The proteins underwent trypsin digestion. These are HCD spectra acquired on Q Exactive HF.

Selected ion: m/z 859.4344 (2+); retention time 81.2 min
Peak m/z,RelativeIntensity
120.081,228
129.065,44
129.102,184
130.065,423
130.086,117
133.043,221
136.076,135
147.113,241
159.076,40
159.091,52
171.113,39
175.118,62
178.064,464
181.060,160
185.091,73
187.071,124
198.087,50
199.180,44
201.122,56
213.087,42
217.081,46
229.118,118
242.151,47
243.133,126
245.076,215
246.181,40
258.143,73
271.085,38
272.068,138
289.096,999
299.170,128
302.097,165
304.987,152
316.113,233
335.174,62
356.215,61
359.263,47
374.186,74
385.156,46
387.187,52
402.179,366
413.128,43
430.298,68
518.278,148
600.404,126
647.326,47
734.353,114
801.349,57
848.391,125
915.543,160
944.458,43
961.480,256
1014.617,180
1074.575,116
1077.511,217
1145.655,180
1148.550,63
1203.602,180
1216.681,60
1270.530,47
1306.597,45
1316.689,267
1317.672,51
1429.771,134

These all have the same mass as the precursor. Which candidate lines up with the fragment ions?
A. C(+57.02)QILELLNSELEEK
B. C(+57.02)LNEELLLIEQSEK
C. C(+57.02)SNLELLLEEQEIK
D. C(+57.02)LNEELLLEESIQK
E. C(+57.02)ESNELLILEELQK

Which one? A, C(+57.02)QILELLNSELEEK.

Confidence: 0.99
Marked peaks:
129.102: y(1)-H2O
130.086: y(1)-NH3
133.043: a(1)
147.113: y(1)
217.081: internal SE
242.151: internal QI
243.133: internal LE
258.143: y(2)-H2O
271.085: b(2)-H2O
272.068: b(2)-NH3
289.096: b(2)
356.215: internal ILE
374.186: a(3)
385.156: b(3)-NH3
387.187: y(3)-H2O
402.179: b(3)
518.278: y(4)
647.326: y(5)
734.353: y(6)
848.391: y(7)
944.458: y(8)-NH3
961.480: y(8)
1074.575: y(9)
1203.602: y(10)
1316.689: y(11)
1429.771: y(12)